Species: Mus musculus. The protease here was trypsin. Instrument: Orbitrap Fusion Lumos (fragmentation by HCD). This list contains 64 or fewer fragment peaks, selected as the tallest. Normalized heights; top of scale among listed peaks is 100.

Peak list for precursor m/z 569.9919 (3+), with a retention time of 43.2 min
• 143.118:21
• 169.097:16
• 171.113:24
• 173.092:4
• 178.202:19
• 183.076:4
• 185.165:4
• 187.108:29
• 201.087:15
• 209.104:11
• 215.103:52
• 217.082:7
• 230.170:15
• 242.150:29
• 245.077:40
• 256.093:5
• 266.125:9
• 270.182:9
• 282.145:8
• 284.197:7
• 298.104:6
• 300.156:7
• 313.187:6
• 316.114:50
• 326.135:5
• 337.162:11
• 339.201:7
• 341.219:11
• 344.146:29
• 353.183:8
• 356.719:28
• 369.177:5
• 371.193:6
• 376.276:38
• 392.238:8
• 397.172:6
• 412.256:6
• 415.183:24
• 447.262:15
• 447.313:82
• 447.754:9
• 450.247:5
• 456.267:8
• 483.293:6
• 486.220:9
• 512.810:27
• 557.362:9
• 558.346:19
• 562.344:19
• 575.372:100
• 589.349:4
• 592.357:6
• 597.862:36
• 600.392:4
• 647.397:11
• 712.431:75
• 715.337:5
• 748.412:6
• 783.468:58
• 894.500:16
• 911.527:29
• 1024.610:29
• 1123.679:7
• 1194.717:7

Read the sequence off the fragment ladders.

The precursor m/z of 569.9919 at charge 3+ translates to a neutral mass of 1706.954 Da.

y ladder (C-terminus first), start = water + proton (19.018):
y1 376.276: +357.258 = K(+229.16)
y2 447.313: +71.037 = A
y3 575.372: +128.059 = Q
y4 712.431: +137.059 = H
y5 783.468: +71.037 = A
y6 911.527: +128.059 = Q
y7 1024.610: +113.083 = L/I
y8 1123.679: +99.069 = V
y9 1194.717: +71.038 = A
Going from the last y ion to the whole peptide (MH+): 513.24 = a gap that this step does not resolve

b-ion series, N-terminus onward, starting at 1.007 (a proton):
b2 215.103: +214.096 = a gap that fits D + V (order open)
b3 344.146: +129.043 = E
b4 415.183: +71.037 = A

The complement of y 1194.717 lies 99.07 from b 415.183: V

The steps fix {214.096}EAVAVLQAHQAK[+229.1629], where a mass stands for residues that they leave open. Leu and Ile weigh the same, so both are written L.

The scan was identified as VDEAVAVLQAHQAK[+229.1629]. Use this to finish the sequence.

VD weighs 214.095, for the gap of 214.096.
Calculated mass 1706.952 Da; observed 1706.954 Da.

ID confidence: 99%
Fragment matches: y1 (376.276), y2 (447.313), y3 (575.372), y4 (712.431), y4++ (356.719), y5 (783.468), y5++ (392.238), y6 (911.527), y6++ (456.267), y7 (1024.610), y7++ (512.810), y8 (1123.679), y8++ (562.344), y9 (1194.717), y9++ (597.862), y10++ (647.397), b2 (215.103), b3 (344.146), b4 (415.183), y3-H2O (557.362), y3-NH3 (558.346), y6-NH3 (894.500), y6-NH3++ (447.754), y9-NH3++ (589.349), b3-H2O (326.135), b4-H2O (397.172), a2 (187.108), internal AV-CO (143.118), internal AV (171.113), internal EA-CO (173.092), internal EA-H2O (183.076), internal EA (201.087), internal AH (209.104), internal DE-CO (217.082), internal LQ (242.150), internal DE (245.077), internal HQ (266.125), internal VAV (270.182), internal EAV-H2O (282.145), internal AVL (284.197), internal DEA-H2O (298.104), internal EAV (300.156), internal LQA (313.187), internal DEA (316.114), internal QAH (337.162), internal VLQ (341.219), internal EAVA (371.193), internal AVLQ (412.256), internal LQAH (450.247), tag ion (230.170)